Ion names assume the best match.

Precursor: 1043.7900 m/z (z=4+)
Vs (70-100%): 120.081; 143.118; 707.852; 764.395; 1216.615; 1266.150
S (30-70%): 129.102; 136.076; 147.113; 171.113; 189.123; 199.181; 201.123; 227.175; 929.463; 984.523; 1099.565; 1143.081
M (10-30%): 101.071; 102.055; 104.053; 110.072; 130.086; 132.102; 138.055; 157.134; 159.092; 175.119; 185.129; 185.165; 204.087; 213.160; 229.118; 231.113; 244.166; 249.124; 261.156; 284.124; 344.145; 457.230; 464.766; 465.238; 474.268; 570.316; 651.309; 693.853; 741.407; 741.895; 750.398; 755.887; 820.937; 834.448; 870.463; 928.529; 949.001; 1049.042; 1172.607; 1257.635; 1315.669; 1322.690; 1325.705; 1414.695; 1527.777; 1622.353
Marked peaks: y1 +K (147.113); y2 +N (261.156); y4 +NV (474.268); y9 (929.463); y9^2+ (465.238); y13 (1325.705); y14^2+ +R (741.407); y15^2+ +W (834.448); y17^2+ +TQ (949.001); y18^2+ +A (984.523); y19^2+ +E (1049.042); y20^2+ +T (1099.565); y21^2+ +S (1143.081); y22^2+ +F (1216.615); y23^2+ +V (1266.150); y24^2+ +I (1322.690); y35^3+ (1315.669); b2 +IL (227.175); b4 +DD (457.230); b5 +L (570.316); b12 (1414.695); b12^2+ (707.852); b13 +L (1527.777); b13^2+ (764.395); b14^2+ +I (820.937); b15^2+ +V (870.463); y1-H2O (129.102); y1-NH3 (130.086); y23-NH3^2+ (1257.635); b13-NH3^2+ (755.887); a2 (199.181); internal IV-CO (185.165); internal LS (201.123); internal IV (213.160); internal LD (229.118); internal LDD (344.145); Q immonium (101.071); E immonium (102.055); F immonium (120.081); W immonium (159.092)
First choice: ILDDLSPRDQFNLIVFSTEATQWRPSLVPASAENVNK as its M+1 isotope, probability 90%
Mods: none
Formula: C186H292N50O59
Calculated mass: 4170.1386 Da
Explained intensity: 70%
From protein: Inter-alpha-trypsin inhibitor heavy chain H4 (ITIH4, Q14624)
Taxon: Homo sapiens
Order taken from the database: S6-N12, T21-Q22, P25-V28, P29-E33, N34-V35

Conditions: The analysed material came from Homo sapiens. The peptides result from digestion with trypsin. MS/MS fragmentation: HCD.